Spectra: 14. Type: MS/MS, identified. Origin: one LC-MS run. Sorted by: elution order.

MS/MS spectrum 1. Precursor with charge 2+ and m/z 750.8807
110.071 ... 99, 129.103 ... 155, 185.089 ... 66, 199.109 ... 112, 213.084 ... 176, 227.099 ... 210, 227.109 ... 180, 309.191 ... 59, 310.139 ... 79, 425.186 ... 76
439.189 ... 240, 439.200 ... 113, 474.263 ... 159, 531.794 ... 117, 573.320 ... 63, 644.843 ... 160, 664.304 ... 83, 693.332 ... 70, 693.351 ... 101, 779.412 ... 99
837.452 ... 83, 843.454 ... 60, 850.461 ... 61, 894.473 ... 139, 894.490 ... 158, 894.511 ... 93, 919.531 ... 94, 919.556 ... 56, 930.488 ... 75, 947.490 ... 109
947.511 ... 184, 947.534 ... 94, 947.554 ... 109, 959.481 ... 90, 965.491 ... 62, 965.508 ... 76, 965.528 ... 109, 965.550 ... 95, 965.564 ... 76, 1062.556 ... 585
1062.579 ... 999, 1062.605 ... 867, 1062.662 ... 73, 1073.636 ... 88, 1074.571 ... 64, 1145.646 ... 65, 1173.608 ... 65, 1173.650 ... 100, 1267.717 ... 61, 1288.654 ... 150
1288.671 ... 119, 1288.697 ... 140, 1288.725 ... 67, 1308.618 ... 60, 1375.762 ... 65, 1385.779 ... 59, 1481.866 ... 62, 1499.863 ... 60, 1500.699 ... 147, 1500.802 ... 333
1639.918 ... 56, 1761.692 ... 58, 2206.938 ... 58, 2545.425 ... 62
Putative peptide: PDPEPAGGSRPGPAVP, probability 90%
Chemical formula: C65H101N19O22 | Protein match: CKLF-like MARVEL transmembrane domain-containing protein 3 (CMTM3, Q96MX0) | Taxon: Homo sapiens
Assigned peaks:
185.089 → a2
213.084 → b2
310.139 → b3
439.189 → b4
474.263 → y11-H2O^2
531.794 → y12^2
644.843 → y14^2
664.304 → b7
693.351 → b15^2
837.452 → y9
894.473 → y10
947.511 → y11-H2O
965.508 → y11
1062.579 → y12
1173.608 → y13-H2O
1288.671 → y14

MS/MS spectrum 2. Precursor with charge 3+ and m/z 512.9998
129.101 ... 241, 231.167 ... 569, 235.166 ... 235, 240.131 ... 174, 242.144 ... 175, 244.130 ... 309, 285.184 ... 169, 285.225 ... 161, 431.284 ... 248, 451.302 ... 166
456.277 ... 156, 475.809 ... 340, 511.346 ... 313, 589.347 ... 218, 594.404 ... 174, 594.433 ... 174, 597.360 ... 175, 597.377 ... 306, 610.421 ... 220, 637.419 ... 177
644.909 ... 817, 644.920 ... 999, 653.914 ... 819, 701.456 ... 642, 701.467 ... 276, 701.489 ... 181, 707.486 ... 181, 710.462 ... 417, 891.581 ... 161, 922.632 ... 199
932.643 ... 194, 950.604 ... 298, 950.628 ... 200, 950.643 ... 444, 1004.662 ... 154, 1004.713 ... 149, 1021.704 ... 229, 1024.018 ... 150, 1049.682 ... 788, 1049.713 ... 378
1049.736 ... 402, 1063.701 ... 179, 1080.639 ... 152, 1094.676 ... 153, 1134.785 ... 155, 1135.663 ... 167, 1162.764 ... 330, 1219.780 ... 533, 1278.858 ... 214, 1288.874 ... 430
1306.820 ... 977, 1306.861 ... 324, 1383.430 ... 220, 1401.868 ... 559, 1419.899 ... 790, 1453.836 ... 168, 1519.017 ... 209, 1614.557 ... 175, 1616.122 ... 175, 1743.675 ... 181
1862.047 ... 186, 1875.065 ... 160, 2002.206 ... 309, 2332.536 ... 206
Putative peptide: LPRKVITAAVIGSLV, probability 99%
Chemical formula: C71H129N19O18 | Protein match: Low-density lipoprotein receptor-related protein 10 (LRP10, Q7Z4F1) | Taxon: Homo sapiens
Assigned peaks:
231.167 → y2
244.130 → internal-TAA
431.284 → b8-H2O^2
475.809 → b9^2
594.404 → b5
644.909 → b13-H2O^2
653.914 → b13^2
701.456 → b14-H2O^2
707.486 → b6
710.462 → b14^2
950.604 → b9
1049.682 → b10
1162.764 → b11
1219.780 → b12
1306.820 → b13
1401.868 → b14-H2O
1419.899 → b14

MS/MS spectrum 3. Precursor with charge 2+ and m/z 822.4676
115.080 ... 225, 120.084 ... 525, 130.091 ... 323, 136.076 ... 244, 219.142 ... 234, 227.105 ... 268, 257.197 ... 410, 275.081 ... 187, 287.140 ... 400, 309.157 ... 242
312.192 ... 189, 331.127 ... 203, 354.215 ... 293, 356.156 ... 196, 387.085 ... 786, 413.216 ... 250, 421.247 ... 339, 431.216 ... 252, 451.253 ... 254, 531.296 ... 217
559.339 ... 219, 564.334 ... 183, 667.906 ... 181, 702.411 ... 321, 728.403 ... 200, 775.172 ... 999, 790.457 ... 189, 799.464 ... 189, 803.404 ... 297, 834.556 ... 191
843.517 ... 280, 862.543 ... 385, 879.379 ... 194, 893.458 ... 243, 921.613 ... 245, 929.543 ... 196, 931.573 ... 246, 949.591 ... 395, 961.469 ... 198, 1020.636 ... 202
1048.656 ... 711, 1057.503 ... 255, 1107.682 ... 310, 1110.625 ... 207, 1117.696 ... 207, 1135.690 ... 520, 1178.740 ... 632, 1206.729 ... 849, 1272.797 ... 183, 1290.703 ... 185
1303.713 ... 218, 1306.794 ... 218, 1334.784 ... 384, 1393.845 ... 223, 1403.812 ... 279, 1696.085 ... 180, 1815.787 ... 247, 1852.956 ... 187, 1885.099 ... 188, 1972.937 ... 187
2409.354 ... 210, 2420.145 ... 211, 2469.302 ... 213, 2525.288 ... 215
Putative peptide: TPLLRPLASVSAQSFG, probability 90%
Chemical formula: C74H122N20O22 | Protein match: E3 ubiquitin-protein ligase RNF13 (RNF13, O43567) | Taxon: Homo sapiens
Assigned peaks:
120.084 → imm(F)
287.140 → internal-SAQ
312.192 → b3
559.339 → b11-H2O^2
667.906 → b13^2
702.411 → b14-H2O^2
834.556 → a8
862.543 → b8
931.573 → b9-H2O
949.591 → b9
1048.656 → b10
1107.682 → a11
1117.696 → b11-H2O
1135.690 → b11
1178.740 → a12
1206.729 → b12
1306.794 → a13
1334.784 → b13
1403.812 → b14-H2O

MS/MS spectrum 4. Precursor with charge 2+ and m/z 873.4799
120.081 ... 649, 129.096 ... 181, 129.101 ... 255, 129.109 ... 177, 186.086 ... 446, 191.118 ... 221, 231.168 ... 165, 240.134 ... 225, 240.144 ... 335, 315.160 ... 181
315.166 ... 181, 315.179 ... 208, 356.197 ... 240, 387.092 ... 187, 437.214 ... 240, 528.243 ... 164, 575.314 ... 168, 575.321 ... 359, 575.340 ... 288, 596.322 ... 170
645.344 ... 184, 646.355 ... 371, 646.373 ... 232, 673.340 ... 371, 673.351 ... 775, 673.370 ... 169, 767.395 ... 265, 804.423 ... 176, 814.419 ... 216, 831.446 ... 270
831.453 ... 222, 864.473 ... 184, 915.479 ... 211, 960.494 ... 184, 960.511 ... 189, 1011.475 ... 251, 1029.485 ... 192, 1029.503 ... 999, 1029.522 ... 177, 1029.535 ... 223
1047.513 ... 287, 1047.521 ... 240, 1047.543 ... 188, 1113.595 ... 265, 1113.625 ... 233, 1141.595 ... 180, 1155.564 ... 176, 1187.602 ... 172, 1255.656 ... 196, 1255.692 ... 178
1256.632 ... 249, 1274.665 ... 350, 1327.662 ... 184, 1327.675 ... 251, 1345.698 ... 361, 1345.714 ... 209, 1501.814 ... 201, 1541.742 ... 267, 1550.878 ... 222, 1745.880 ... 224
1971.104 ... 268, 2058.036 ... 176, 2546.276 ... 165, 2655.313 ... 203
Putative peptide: FAEKVANAESLNAIGVL, probability 99%
Chemical formula: C78H128N20O25 | Protein match: Transferrin receptor protein 1 (TFRC, P02786) | Taxon: Homo sapiens
Assigned peaks:
120.081 → imm(F)
191.118 → a2
231.168 → y2
315.166 → internal-SLN
356.197 → internal-VANA
575.321 → b5
646.355 → b6
673.340 → b13^2
814.419 → b8-NH3
831.446 → b8
864.473 → parent-H2O^2
915.479 → y9
960.494 → b9
1029.503 → b10-H2O
1047.513 → b10
1256.632 → b12-H2O
1274.665 → b12
1327.662 → b13-H2O
1345.698 → b13

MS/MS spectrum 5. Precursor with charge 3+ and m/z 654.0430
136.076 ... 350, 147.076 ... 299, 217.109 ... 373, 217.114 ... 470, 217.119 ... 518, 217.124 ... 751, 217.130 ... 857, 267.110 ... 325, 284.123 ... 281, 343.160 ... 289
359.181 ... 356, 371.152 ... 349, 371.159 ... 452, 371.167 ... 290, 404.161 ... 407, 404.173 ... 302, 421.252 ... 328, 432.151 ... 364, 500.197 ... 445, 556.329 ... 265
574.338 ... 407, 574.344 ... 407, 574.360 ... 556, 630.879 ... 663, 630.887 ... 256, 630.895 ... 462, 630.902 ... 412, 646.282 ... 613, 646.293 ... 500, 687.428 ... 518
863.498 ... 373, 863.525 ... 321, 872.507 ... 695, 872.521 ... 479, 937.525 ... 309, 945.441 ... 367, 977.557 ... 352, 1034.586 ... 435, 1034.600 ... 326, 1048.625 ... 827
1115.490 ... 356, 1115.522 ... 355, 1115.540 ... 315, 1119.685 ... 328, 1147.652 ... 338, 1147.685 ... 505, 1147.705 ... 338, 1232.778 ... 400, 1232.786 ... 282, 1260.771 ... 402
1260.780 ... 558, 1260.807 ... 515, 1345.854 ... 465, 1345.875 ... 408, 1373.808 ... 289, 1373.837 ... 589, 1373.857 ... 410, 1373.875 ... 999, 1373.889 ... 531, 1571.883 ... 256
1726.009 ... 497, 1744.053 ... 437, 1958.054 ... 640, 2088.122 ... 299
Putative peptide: LPFNVIRHAVLLPADSPT, probability 90%
Chemical formula: C91H146N24O24 | Protein match: Semaphorin-4A (SEMA4A, Q9H3S1) | Taxon: Homo sapiens
Assigned peaks:
217.119 → y2
284.123 → internal-PAD
371.159 → internal-PADS
421.252 → internal-HAVL
574.338 → b10^2
630.879 → b11^2
687.428 → b12^2
863.498 → b16-H2O^2
872.507 → b16^2
977.557 → b8
1048.625 → b9
1119.685 → a10
1147.685 → b10
1232.778 → a11
1260.771 → b11
1345.854 → a12
1373.837 → b12
1726.009 → b16-H2O
1744.053 → b16

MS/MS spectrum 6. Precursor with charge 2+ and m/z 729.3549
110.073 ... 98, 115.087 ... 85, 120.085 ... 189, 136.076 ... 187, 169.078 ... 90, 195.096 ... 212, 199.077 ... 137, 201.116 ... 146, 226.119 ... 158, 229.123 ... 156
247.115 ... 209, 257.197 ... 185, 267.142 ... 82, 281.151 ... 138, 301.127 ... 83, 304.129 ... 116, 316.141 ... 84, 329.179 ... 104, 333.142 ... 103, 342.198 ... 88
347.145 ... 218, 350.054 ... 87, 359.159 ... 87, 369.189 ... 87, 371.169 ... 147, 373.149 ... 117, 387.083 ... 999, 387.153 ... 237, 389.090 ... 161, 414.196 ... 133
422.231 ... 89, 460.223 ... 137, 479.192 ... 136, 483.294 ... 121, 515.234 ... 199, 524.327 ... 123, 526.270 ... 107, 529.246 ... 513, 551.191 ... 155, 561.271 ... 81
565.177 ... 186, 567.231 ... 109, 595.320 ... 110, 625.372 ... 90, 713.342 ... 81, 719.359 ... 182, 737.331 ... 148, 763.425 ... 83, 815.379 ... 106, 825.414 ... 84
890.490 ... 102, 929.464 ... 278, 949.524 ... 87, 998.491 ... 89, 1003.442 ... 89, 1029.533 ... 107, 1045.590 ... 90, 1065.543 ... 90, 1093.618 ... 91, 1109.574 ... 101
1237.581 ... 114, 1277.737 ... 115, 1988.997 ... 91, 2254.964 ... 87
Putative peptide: M(+15.99)QALPMGALPQGPM, probability 90%
Chemical formula: C62H104N16O18S3 | Protein match: HLA class II histocompatibility antigen gamma chain (CD74, P04233) | Taxon: Homo sapiens
Assigned peaks:
247.115 → y2
304.129 → y3
347.145 → b3
460.223 → b4
529.246 → y5
713.342 → y7
929.464 → b9
998.491 → y10

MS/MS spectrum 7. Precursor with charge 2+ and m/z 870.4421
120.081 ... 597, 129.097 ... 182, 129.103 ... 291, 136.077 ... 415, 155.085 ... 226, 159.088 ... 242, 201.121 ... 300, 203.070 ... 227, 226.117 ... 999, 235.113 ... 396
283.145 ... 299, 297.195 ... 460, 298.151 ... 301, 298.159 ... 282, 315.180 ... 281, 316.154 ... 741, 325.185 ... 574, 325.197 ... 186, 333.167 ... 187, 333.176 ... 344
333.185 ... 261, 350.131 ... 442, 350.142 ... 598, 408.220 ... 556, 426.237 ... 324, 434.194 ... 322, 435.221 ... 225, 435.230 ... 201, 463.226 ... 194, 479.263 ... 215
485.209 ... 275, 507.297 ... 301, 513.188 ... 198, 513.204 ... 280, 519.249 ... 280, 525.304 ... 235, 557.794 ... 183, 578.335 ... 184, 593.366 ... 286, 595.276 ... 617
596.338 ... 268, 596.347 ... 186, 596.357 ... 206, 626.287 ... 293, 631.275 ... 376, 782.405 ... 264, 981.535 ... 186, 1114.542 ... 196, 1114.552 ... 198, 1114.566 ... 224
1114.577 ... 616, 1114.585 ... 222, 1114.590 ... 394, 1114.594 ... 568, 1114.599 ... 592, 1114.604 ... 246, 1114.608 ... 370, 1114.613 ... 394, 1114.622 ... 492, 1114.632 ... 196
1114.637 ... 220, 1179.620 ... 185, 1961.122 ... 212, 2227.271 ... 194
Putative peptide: ISDFYPGAVTVAWKAD, probability 90%
Chemical formula: C82H118N18O24
Assigned peaks:
120.081 → imm(F)
136.077 → imm(Y)
201.121 → b2
298.151 → b3-H2O
316.154 → b3
333.176 → y3
435.221 → a4
463.226 → b4
519.249 → y4
557.794 → y11^2
626.287 → b5
1114.590 → y11

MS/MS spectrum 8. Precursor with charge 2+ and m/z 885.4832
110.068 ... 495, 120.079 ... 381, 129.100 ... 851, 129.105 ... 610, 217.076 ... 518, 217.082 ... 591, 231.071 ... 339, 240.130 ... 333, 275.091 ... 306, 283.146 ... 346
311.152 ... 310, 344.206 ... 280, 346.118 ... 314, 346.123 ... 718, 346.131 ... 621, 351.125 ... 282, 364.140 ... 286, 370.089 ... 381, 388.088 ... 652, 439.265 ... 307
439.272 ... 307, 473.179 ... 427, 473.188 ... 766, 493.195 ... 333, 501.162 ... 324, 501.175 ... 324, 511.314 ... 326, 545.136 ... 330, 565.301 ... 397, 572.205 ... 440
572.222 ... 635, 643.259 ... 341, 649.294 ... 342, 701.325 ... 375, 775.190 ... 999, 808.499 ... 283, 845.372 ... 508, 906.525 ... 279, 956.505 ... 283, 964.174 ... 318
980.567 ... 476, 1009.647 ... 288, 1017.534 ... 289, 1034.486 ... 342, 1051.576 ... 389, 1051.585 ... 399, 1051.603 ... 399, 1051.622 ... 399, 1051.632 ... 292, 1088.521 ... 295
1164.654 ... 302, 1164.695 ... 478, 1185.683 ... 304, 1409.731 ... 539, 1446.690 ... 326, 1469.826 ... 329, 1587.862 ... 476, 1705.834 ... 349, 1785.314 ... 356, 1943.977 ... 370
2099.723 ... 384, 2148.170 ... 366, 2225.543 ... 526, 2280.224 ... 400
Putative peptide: SEEFLIAGKLQDGLLH, probability 90%
Chemical formula: C80H128N20O25 | Protein match: Metalloproteinase inhibitor 1 (TIMP1, P01033) | Taxon: Homo sapiens
Assigned peaks:
120.079 → imm(F)
217.082 → b2
346.123 → b3
439.265 → y4
493.195 → b4
980.567 → y9
1051.585 → y10
1164.654 → y11

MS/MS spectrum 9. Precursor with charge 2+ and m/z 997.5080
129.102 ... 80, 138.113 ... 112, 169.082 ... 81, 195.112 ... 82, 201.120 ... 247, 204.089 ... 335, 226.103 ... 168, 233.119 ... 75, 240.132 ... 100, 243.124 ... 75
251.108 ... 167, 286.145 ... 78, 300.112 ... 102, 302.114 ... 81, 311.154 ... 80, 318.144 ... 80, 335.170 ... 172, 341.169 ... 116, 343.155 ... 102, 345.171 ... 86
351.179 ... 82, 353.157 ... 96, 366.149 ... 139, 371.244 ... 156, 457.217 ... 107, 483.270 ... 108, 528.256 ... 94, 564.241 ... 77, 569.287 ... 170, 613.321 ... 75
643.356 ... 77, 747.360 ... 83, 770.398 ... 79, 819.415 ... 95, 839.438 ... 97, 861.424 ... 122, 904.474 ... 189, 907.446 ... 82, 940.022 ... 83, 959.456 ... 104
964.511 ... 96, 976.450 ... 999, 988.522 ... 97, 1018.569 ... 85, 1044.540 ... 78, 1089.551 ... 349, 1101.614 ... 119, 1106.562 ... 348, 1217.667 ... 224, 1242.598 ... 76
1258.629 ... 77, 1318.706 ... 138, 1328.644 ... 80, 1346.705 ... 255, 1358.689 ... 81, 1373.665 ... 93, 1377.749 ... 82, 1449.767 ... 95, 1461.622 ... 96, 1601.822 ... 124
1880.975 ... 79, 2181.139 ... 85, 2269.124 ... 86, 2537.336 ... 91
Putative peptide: DLNQYRADIKEMGLSLQ, probability 90%
Chemical formula: C85H140N24O29S | Protein match: Transferrin receptor protein 1 (TFRC, P02786) | Taxon: Homo sapiens
Assigned peaks:
201.120 → a2
343.155 → b3
861.424 → b7
940.022 → y16^2
959.456 → b8-NH3
976.450 → b8
988.522 → parent-H2O^2
1018.569 → y9
1089.551 → b9
1217.667 → b10
1318.706 → a11
1328.644 → b11-H2O
1346.705 → b11

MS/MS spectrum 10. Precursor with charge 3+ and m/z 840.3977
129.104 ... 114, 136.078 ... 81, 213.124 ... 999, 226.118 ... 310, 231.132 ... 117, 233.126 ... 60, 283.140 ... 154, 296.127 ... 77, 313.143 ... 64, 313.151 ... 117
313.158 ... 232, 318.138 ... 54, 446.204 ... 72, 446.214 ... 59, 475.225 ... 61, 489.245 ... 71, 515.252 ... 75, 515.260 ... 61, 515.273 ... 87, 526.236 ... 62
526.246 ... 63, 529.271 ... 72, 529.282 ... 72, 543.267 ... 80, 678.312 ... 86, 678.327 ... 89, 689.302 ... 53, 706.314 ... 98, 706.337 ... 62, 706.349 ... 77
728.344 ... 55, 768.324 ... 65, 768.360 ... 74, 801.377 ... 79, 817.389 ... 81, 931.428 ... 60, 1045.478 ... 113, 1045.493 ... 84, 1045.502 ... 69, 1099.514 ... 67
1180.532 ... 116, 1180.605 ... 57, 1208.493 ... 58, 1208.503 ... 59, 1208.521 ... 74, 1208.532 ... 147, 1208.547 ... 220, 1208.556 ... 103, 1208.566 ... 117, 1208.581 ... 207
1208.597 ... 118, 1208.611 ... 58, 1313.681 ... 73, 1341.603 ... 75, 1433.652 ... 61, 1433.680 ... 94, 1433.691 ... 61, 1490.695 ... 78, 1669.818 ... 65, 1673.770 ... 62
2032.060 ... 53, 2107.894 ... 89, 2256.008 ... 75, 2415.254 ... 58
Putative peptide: YPQGPYPQGGYPQGPYPQSPFPP, probability 90%
Chemical formula: C121H159N27O33 | Protein match: Protein lifeguard 1 (GRINA, Q7Z429) | Taxon: Homo sapiens
Assigned peaks:
136.078 → imm(Y)
213.124 → y2
233.126 → a2
283.140 → internal-PQG
313.151 → internal-PQS
446.204 → b4
515.260 → a5
526.236 → b5-NH3
543.267 → b5
678.327 → a6
689.302 → b6-NH3
706.314 → b6
931.428 → b8
1045.478 → b10
1180.532 → a11
1208.532 → b11
1433.652 → b13
1490.695 → b14

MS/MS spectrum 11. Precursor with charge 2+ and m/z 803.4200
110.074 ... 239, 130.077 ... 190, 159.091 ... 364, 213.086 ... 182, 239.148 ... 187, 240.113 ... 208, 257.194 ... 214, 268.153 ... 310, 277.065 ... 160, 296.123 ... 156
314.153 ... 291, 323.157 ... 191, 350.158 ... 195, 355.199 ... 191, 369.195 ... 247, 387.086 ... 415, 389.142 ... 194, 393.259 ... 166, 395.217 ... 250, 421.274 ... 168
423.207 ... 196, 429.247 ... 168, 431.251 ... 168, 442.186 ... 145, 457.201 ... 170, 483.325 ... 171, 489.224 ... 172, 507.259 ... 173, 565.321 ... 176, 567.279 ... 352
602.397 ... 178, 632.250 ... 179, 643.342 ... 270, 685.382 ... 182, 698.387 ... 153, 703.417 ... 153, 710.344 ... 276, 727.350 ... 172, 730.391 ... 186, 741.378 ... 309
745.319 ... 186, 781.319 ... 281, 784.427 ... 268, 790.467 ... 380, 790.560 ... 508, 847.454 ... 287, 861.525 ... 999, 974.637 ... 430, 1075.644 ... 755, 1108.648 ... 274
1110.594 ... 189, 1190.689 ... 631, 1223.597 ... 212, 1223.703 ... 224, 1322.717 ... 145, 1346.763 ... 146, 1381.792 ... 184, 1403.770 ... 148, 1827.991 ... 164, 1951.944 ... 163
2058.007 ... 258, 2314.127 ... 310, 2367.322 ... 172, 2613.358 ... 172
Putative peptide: DNWDTLASTLSKVR, probability 90%
Chemical formula: C69H112N20O24 | Protein match: Apolipoprotein A-I (APOA1, P15497) | Taxon: Bos taurus
Assigned peaks:
159.091 → imm(W)
431.251 → y8^2
602.397 → y5
632.250 → b5
745.319 → b6
790.467 → y7
861.525 → y8
974.637 → y9
1075.644 → y10
1190.689 → y11

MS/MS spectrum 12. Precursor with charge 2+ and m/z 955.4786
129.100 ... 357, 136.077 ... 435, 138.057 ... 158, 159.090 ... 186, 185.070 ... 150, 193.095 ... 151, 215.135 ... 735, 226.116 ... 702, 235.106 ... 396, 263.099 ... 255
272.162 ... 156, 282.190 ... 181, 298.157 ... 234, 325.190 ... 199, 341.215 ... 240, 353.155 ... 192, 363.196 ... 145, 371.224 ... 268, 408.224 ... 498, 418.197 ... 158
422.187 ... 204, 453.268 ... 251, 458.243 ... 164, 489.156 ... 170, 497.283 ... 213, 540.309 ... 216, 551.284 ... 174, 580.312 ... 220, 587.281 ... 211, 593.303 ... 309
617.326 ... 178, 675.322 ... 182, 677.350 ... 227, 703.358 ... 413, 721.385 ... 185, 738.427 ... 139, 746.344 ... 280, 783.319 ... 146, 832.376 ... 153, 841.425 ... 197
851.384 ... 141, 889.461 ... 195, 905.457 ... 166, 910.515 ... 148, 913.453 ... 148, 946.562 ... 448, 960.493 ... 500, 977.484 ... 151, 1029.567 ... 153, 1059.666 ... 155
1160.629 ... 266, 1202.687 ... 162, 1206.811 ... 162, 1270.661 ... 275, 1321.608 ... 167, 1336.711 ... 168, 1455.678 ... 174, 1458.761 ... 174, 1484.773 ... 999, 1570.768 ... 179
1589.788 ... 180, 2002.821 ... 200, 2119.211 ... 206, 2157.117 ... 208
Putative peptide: DFYPGAVTVAWKADSSPV, probability 90%
Chemical formula: C89H128N20O27
Assigned peaks:
136.077 → imm(Y)
159.090 → imm(W)
215.135 → y2
226.116 → internal-PGA
235.106 → a2
263.099 → b2
272.162 → internal-AVT
325.190 → internal-PGAV
371.224 → internal-AVTV
458.243 → internal-TVAW
703.358 → y7
851.384 → b8
889.461 → y8
960.493 → y9
1160.629 → y11
1484.773 → y15

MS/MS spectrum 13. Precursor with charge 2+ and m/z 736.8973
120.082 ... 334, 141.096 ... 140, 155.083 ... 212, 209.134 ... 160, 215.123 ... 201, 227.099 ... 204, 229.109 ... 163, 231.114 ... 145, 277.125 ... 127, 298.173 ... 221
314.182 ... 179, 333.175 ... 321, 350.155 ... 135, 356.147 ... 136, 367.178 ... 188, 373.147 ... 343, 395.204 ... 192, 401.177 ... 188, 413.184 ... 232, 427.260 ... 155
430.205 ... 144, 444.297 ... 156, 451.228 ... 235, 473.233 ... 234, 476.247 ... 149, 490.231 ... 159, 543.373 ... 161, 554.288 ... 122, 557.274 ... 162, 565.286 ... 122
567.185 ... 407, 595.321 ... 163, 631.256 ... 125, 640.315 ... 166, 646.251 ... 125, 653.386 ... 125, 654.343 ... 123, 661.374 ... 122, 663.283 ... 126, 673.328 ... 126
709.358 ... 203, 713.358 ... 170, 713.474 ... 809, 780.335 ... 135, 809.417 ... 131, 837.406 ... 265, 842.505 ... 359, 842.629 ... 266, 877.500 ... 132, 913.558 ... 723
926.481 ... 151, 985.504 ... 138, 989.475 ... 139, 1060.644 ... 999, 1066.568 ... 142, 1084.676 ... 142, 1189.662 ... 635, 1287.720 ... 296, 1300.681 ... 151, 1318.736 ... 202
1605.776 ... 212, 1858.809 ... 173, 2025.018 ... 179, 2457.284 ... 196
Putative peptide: GPEEFAEGLVIGVR, probability 99%
Chemical formula: C66H105N17O21 | Protein match: Intermembrane lipid transfer protein VPS13C (VPS13C, Q709C8) | Taxon: Homo sapiens
Assigned peaks:
120.082 → imm(F)
155.083 → b2
314.182 → y3-NH3
356.147 → internal-PEE
413.184 → b4
427.260 → y4-NH3
444.297 → y4
543.373 → y5
595.321 → y11^2
631.256 → b6
713.474 → y7
842.505 → y8
913.558 → y9
1060.644 → y10
1189.662 → y11
1300.681 → y12-H2O
1318.736 → y12

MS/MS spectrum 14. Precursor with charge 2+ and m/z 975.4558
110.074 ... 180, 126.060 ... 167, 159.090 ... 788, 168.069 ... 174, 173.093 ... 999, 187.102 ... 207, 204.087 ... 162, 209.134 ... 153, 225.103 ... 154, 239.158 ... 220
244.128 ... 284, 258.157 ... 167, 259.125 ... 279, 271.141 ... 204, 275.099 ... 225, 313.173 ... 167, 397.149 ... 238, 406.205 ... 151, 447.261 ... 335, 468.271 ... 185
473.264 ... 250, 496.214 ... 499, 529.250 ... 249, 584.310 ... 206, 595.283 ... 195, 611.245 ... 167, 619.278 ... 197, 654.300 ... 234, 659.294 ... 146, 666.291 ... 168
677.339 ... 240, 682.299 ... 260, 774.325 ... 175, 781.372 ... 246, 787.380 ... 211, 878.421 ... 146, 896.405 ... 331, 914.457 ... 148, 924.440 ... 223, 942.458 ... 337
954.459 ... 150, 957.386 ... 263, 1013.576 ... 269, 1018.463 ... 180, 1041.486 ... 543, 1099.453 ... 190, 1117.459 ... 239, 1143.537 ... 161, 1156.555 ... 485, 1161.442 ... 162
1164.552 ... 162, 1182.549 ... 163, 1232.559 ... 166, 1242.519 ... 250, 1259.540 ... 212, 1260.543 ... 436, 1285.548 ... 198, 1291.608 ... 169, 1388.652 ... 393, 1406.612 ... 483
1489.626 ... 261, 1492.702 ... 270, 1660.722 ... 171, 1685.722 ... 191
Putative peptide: FIWVDGSHVDYSNWAPG, probability 90%
Chemical formula: C92H120N22O26 | Protein match: Low affinity immunoglobulin epsilon Fc receptor (FCER2, P06734) | Taxon: Homo sapiens
Assigned peaks:
110.074 → imm(H)
159.090 → imm(W)
173.093 → y2
244.128 → y3
397.149 → internal-DGSH
787.380 → b7-H2O
914.457 → a8
924.440 → b8-H2O
942.458 → b8
1041.486 → b9
1156.555 → b10
1232.559 → y11
1388.652 → b12-H2O
1406.612 → b12

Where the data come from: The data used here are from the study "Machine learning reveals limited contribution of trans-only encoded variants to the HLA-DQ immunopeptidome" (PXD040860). The sample comes from Homo sapiens. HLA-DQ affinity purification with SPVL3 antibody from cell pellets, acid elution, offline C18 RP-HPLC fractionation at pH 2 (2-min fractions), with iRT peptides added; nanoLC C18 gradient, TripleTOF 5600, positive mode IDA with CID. Sample details: run type: fraction series; strain: IHW09043; material: HLA-homozygous B lymphoblastoid cells; medium: RPMI with 15% fetal bovine serum and sodium pyruvate; extract: HLA-DQ-bound peptides (SPVL3 antibody affinity eluate); fraction: RP-HPLC fraction 24. The workflow contained no protease digestion step. Instrument of acquisition: TripleTOF 5600.